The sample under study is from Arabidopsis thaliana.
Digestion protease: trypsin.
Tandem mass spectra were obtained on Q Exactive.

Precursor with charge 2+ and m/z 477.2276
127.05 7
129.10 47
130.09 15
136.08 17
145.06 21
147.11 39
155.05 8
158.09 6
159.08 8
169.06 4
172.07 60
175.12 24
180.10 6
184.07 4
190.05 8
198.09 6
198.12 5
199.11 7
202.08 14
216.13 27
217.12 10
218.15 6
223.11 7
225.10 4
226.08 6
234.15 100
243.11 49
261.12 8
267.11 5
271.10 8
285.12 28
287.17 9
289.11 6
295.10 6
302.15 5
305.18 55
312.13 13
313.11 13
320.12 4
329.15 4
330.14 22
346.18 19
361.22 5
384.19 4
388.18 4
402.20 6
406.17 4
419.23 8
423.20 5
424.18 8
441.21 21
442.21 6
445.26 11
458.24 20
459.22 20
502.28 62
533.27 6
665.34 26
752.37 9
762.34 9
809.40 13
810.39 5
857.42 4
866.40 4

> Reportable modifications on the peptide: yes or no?
None.

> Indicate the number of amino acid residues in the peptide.
10 residues in total.

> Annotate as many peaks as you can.
502.28  y_5
665.34  y_6
175.12  y_1
145.06  b_2
346.18  y_3
136.08  Imm-Y
202.08  b_3
809.40  y_8
445.26  y_4
752.37  y_7
271.10  b_4-H2O
261.12  a_4
127.05  b_2-H2O
158.09  y_1-NH3
289.11  b_4
184.07  b_3-H2O

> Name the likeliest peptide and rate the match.
SGGSYGVGNR
Confidence: 0.99

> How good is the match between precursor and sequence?
The expected m/z is 477.2254, making the error +4.6 ppm.

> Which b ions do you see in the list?
b2, b3 and b4.

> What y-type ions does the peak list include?
y1, y3, y4, y5, y6, y7 and y8.

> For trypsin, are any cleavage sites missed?
Zero.